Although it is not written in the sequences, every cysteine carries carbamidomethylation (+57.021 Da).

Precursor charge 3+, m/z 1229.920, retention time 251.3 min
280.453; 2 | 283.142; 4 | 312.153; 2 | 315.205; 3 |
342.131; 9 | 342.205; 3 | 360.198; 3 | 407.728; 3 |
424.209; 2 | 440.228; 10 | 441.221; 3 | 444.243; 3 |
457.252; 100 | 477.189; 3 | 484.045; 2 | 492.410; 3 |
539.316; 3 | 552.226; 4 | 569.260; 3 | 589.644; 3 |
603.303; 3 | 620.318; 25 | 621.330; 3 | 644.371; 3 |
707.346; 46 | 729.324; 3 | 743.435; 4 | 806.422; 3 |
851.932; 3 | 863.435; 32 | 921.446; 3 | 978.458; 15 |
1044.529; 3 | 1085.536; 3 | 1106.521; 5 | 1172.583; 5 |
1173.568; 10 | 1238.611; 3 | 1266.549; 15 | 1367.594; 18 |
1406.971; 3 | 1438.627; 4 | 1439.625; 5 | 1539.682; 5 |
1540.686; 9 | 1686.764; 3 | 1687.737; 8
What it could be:
1. SKVELSVWDQPEDLNLFFTATCQDGVSYPGQR picked at isotope +1 | favoured
2. SKVELSVWDQPEDLN[Deamidated]LFFTATCQDGVSYPGQR | outside chance
3. SKVELSVWDQ[Deamidated]PEDLNLFFTATCQDGVSYPGQR | outside chance
Protein match: Integrin beta-5 (ITGB5, P18084) | Residues: 380-411 | Organism: Homo sapiens | Precursor neutral mass: 3686.738 Da (M+1 peak)
Marked peaks (first sequence):
315.21,b3
342.13,internal PED
360.20,y3
440.23,y4-NH3
444.24,b4
457.25,y4
539.32,b5-H2O
569.26,internal PEDLN
620.32,y5
644.37,b6
707.35,y6
743.44,b7
806.42,y7
863.44,y8
978.46,y9
1044.53,b9
1106.52,y10
1172.58,b10
1266.55,y11
1367.59,y12
1438.63,y13
1439.63,y13 isotope
1539.68,y14
1540.69,y14 isotope
1686.76,y15

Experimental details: The material is from Homo sapiens. Cleavage enzyme: trypsin. Peptide fragmentation: HCD.